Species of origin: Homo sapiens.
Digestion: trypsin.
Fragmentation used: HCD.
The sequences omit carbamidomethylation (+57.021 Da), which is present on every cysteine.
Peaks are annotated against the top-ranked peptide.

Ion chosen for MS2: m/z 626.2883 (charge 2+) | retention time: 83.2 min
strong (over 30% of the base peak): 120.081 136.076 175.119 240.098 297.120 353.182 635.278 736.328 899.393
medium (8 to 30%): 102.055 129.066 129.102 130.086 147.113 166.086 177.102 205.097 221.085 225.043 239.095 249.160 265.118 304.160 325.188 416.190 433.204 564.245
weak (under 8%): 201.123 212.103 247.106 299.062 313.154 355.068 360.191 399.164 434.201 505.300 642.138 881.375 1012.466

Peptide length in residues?
The peptide is 10 residues long.

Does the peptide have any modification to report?
Yes, this peptide has cyclisation to pyroglutamate on the N-terminus.

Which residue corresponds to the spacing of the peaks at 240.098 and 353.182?
gap=113.084; residue=leucine or isoleucine (L/I); residue mass=113.084

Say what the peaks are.
  102.055 imm. E
  136.076 imm. Y
  175.119 y1
  212.103 a2
  240.098 b2
  247.106 internal YT-H2O
  265.118 internal YT
  304.160 y2
  325.188 a3
  353.182 b3
  433.204 y3
  564.245 y4
  635.278 y5
  736.328 y6
  881.375 y7-H2O
  899.393 y7
  1012.466 y8

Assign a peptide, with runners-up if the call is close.
(pyro)-QQLYTAMEER - 99%

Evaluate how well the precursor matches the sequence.
The theoretical m/z is 626.2873, which gives an error of +1.5 ppm.

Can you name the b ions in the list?
b2 and b3.